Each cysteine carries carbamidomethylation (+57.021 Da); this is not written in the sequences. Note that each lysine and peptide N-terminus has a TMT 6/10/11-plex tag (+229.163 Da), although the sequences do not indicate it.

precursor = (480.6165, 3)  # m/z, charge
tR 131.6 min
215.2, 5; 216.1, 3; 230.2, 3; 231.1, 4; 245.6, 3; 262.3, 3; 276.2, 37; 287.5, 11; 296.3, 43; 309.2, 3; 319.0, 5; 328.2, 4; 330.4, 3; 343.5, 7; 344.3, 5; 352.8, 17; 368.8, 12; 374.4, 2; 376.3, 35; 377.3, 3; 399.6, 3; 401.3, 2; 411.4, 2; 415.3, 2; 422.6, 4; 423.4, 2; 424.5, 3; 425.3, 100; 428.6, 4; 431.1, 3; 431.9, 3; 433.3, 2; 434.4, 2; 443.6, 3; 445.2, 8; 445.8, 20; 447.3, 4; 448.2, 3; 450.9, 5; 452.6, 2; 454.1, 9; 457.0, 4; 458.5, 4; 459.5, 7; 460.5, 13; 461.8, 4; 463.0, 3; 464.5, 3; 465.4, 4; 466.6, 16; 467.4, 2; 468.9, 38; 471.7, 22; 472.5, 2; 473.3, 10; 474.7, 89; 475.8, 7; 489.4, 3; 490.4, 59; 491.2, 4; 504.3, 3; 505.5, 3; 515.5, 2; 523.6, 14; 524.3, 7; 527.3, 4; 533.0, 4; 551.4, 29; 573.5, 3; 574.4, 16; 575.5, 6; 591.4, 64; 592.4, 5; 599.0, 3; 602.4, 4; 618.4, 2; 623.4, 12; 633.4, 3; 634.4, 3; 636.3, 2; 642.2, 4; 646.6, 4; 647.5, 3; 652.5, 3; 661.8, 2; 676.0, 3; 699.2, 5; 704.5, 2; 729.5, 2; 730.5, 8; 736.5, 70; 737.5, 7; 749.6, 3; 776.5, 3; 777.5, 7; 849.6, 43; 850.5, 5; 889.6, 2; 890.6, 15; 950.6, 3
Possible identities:
* DFMLITNK [confident, 99%]
Precursor mass error: +1.2 ppm
Bond coverage: 5 of 7
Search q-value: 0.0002
From protein: Protein Churchill (CHURC1, Q8WUH1)
Protein positions: 37-44
Annotation: 296.3 y3^2, 352.8 y4^2, 368.8 b4^2, 376.3 y1, 377.3 y1 13C, 425.3 b5^2, 473.3 y2-NH3, 490.4 y2, 491.2 y2 13C, 574.4 y3-NH3, 575.5 y3-NH3 13C, 591.4 y3, 592.4 y3 13C, 623.4 b3, 704.5 y4, 736.5 b4, 737.5 b4 13C, 849.6 b5, 850.5 b5 13C, 950.6 b6

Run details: The biological source of the sample is Homo sapiens. Experimental condition: run type: fraction series; strain: Jurkat; material: cells; health: T-cell acute lymphoblastic leukemia cell line; time: 4 hours; tmt channels: vehicle (DMSO) x3, ALV1 1 µM, ALV2 1 µM; fraction: 8. Proteins were subjected to digestion with trypsin. Data were collected with CID fragmentation on Orbitrap Fusion Lumos. Fragment masses are of low resolution, good to about 0.5 m/z.